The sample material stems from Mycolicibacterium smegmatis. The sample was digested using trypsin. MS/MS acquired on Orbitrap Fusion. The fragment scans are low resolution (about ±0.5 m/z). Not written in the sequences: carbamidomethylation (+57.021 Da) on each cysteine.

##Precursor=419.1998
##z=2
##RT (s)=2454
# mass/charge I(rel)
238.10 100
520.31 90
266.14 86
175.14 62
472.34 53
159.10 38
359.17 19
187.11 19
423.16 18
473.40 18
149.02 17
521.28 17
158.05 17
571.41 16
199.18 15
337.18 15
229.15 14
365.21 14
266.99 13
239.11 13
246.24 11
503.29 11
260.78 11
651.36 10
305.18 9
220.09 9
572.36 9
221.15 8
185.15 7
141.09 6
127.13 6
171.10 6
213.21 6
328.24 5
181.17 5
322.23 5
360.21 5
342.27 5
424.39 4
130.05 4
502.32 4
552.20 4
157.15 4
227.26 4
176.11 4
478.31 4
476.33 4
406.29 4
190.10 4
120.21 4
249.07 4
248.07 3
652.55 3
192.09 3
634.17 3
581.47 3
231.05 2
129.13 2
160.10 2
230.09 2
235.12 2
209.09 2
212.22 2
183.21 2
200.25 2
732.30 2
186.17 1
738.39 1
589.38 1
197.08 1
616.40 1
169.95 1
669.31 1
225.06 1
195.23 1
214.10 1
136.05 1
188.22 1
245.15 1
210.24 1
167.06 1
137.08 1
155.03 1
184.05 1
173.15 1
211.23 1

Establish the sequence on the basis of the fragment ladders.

In neutral form, the 2+ precursor at m/z 419.1998 has a mass of 836.385 Da.

y series, read from the C-terminus, starting from water plus a proton (19.018):
y1 175.14: +156.12 = R
y2 322.23: +147.09 = F
y3 423.16: +100.93 = T
y4 520.31: +97.15 = P
y5 651.36: +131.05 = M
Spacing between the final y ion and MH+: 186.03 = a gap that fits W, or A + D, or E + G, or S + V (order open)

Putting the steps together: [186.03]MPTFR. This is not a full sequence.

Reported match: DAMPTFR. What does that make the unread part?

186.03: DA, 186.064 by calculation
Whole peptide: calculated 836.385 Da, measured 836.385.

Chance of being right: 99%
Marked peaks: 175.14 [y1] | 322.23 [y2] | 423.16 [y3] | 520.31 [y4] | 260.78 [y4(2+)] | 651.36 [y5] | 187.11 [b2] | 157.15 [y1-18] | 158.05 [y1-17] | 305.18 [y2-17] | 406.29 [y3-17] | 502.32 [y4-18] | 503.29 [y4-17] | 159.10 [a2] | 120.21 [imm. F] | 521.28 [y4+i] | 652.55 [y5+i]